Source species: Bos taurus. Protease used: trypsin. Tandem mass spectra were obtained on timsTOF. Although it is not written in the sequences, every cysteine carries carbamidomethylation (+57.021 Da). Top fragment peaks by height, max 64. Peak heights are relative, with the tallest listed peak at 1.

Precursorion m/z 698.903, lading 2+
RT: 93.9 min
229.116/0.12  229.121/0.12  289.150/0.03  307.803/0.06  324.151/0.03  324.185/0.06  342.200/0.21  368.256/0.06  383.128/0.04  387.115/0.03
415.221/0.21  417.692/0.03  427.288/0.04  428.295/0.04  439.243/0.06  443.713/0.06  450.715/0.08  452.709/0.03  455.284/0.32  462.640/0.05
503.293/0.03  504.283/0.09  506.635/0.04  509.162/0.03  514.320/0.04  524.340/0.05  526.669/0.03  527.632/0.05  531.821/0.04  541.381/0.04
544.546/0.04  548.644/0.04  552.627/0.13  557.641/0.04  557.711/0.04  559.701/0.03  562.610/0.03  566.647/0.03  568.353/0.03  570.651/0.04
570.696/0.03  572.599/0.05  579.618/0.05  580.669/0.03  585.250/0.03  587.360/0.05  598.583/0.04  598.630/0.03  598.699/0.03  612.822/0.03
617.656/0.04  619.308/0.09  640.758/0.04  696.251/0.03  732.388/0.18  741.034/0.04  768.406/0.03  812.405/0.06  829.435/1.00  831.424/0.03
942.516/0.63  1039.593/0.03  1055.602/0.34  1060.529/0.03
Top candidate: DILILPLDLTDR
Match confidence: confident, 99%
Modifications: none; Chemical formula: C63H109N15O20; Theoretical neutral mass: 1395.7973 Da; Precursor neutral mass: 1395.791 Da; Order not shown by the fragments: D1-I2, D8-R12
Fragment ions: b2 229.116, b3-H2O 324.185, b3 342.200, y7 2+ 415.221, a4 427.288, b4 455.284, y5 619.308, y6 732.388, y7-NH3 812.405, y7 829.435, y8 942.516, y9 1055.602